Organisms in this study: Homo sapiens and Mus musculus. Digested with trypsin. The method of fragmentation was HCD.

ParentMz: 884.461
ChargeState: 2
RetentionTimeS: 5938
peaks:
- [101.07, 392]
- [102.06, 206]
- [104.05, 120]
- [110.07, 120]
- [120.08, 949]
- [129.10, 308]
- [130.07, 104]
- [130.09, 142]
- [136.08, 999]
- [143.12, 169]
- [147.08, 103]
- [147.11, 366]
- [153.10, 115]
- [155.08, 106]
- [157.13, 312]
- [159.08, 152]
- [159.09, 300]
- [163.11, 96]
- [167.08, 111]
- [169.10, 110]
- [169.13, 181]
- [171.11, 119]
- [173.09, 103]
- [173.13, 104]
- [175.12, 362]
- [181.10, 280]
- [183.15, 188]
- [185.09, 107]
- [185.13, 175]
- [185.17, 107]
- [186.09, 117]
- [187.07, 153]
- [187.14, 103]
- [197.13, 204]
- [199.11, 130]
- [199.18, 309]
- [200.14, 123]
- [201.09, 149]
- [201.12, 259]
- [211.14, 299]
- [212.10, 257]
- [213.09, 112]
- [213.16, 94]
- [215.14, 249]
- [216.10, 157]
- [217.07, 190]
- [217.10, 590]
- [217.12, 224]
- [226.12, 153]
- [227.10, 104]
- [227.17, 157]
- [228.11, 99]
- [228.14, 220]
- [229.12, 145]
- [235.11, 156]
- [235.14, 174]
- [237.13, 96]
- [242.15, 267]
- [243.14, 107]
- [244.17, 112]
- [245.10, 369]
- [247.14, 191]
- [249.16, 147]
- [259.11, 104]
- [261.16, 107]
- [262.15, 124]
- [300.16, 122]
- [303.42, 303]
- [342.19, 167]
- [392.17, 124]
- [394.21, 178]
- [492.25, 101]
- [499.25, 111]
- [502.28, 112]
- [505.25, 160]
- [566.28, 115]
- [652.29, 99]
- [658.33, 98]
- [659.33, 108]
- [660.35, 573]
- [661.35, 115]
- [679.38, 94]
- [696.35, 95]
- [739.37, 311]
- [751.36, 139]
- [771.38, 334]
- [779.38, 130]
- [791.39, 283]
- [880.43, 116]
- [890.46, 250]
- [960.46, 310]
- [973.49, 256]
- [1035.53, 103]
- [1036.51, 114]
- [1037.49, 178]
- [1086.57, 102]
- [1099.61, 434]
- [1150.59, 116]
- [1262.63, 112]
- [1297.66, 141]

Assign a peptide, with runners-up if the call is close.
LLPM[Oxidation]FLM[Oxidation]VMPGMISR
ID confidence: very high, 99%
Runners-up: none found

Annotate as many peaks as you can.
175.12 y1, 262.15 y2, 660.35 y6, 791.39 y7, 890.46 y8, 1037.49 y9, 1150.59 y10, 1297.66 y11, 771.38 y13++, 227.17 b2, 1262.63 b11, 973.49 y9-CH4SO, 739.37 y13-CH4SO++, 199.18 a2, 392.17 internal PM[Oxidation]F, 505.25 internal LPM[Oxidation]F, 652.29 internal PM[Oxidation]FLM[Oxidation], 751.36 internal PM[Oxidation]FLM[Oxidation]V, 104.05 imm(M), 120.08 imm(F)

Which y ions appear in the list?
y1, y2, y6, y7, y8, y9, y10, y11 and y13.

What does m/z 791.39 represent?
The annotation at m/z 791.39 is y7, which stands for the last 7 residues (MPGMISR), charge 1+.

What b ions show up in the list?
b2 and b11.